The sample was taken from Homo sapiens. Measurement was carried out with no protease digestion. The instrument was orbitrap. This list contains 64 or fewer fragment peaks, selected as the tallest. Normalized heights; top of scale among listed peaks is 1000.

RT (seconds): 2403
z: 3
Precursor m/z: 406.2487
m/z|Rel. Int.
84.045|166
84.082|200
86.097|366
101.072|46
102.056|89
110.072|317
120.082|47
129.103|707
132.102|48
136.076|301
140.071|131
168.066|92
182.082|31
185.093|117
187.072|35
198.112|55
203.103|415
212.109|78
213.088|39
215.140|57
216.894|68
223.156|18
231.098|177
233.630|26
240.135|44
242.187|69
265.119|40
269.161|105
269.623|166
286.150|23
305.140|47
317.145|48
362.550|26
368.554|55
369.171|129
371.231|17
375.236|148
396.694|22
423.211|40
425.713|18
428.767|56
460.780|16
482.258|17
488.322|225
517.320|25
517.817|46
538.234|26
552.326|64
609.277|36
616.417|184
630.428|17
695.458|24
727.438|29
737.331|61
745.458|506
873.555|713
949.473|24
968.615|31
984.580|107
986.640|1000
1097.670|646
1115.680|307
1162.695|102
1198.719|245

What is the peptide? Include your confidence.
TELKEKLRSI
Certainty: 99%

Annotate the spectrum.
84.045 (imm(E-H2O)), 84.082 (imm(K-NH3)), 86.097 (imm(L/I)), 102.056 (imm(E)), 132.102 (y1), 203.103 (a2), 213.088 (b2-H2O), 231.098 (b2), 242.187 (int LK), 371.231 (int ELK), 375.236 (y3), 428.767 (y7-NH3(2+)), 488.322 (y4), 616.417 (y5), 745.458 (y6), 873.555 (y7), 986.640 (y8), 1097.670 (y9-H2O), 1115.680 (y9)

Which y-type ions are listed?
y1, y3, y4, y5, y6, y7, y8 and y9.